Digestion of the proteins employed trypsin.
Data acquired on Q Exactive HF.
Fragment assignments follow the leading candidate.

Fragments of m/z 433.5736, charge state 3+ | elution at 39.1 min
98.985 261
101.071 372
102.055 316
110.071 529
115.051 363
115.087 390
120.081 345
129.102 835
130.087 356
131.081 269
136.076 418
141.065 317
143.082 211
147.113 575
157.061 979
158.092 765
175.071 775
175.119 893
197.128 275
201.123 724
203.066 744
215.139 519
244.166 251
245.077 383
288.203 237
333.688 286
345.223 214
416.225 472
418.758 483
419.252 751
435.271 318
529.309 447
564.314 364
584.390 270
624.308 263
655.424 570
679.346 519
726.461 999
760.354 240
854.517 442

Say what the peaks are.
147.113: y(1); 244.166: y(2); 584.390: y(5); 655.424: y(6); 726.461: y(7); 854.517: y(8); 203.066: b(2); 129.102: y(1)-H2O; 130.087: y(1)-NH3; 419.252: y(8)-NH3^2; 175.071: a(2); 101.071: imm(Q); 102.055: imm(E)

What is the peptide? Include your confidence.
- SDEIQAALRAPK - 99%